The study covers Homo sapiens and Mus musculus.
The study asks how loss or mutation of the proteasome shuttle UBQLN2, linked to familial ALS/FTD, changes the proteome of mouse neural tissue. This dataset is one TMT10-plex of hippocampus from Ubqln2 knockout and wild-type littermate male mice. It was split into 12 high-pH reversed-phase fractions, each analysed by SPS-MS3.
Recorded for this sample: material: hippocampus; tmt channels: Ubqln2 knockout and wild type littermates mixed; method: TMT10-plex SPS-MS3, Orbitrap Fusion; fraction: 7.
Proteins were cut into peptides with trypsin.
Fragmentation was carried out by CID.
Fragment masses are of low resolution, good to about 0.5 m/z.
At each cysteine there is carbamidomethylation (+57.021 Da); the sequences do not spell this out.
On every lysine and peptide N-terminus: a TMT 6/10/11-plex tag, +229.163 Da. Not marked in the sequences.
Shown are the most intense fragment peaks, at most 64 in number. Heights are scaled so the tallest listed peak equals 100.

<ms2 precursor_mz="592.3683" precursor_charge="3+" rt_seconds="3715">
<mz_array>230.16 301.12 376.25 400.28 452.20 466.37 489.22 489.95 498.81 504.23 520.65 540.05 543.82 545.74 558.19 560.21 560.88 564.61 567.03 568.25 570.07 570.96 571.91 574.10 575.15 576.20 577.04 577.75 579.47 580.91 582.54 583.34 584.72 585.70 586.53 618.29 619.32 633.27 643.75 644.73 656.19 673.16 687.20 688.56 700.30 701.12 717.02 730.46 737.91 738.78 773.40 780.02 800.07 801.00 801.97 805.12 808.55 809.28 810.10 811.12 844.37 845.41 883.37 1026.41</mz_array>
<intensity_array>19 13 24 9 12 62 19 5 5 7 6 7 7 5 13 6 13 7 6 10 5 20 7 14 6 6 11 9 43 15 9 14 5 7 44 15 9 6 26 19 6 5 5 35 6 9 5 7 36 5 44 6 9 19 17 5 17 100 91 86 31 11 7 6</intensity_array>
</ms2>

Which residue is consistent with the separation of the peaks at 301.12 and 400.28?
The residue mass of valine (V) is 99.07, which matches the gap of 99.16.

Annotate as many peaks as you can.
mz,ion
376.25,y1
489.22,y2
618.29,y3
844.37,y5
688.56,y8^2
737.91,y9^2
301.12,b1
400.28,b2
574.10,b4
466.37,b5^2
579.47,b7^2
643.75,b8^2
700.30,b9^2
586.53,p-H2O^3
575.15,b4 iso1
845.41,y5 iso1

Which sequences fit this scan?
1. AVSSKPEEIK: 0.99

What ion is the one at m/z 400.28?
The signal at m/z 400.28 is annotated b2: the first 2 residues (AV), charge 1+.